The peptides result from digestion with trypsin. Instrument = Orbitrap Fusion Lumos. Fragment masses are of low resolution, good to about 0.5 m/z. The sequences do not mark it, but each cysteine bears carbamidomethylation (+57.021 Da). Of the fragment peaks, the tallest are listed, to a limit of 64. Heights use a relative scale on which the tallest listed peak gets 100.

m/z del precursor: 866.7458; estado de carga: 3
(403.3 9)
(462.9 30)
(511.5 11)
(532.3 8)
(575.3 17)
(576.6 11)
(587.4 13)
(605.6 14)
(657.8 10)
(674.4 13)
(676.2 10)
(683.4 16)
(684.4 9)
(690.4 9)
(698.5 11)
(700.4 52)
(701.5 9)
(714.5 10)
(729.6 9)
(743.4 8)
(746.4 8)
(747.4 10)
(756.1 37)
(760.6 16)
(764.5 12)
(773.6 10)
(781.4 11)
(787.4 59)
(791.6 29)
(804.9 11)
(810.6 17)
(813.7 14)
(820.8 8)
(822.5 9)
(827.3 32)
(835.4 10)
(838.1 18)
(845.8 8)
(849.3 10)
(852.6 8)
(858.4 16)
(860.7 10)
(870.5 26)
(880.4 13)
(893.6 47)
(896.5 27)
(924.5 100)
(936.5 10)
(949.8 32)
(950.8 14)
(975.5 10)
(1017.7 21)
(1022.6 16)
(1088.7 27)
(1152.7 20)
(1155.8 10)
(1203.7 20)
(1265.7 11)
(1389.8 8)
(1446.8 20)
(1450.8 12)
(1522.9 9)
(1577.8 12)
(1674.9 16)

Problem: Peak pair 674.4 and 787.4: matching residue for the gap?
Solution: With a residue mass of 113.1, leucine or isoleucine (L/I) matches the gap of 113.0.

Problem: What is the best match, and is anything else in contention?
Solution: MRGDDVLHPMGWDAFGLPAENAAK
How sure: 99%
Competing matches: none found

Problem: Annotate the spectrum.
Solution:
- 403.3: y4
- 462.9: b8(2+)
- 511.5: b9(2+)
- 532.3: y5
- 575.3: b5
- 605.6: b11(2+)
- 674.4: b6
- 698.5: b12(2+)
- 700.4: y7
- 701.5: y7 13C
- 756.1: b13(2+)
- 787.4: b7
- 791.6: b14(2+)
- 813.7: y8
- 838.1: y16(2+)
- 852.6: y9-18
- 870.5: y9
- 893.6: b16(2+)
- 896.5: a8
- 924.5: b8
- 949.8: b17(2+)
- 1017.7: y10
- 1088.7: y11
- 1152.7: b10
- 1155.8: b21(2+)
- 1203.7: y12
- 1389.8: y13
- 1446.8: y14
- 1577.8: y15
- 1674.9: y16

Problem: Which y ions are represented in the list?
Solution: y4, y5, y7, y8, y9, y10, y11, y12, y13, y14, y15 and y16.

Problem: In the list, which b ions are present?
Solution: b5, b6, b7, b8, b9, b10, b11, b12, b13, b14, b16, b17 and b21.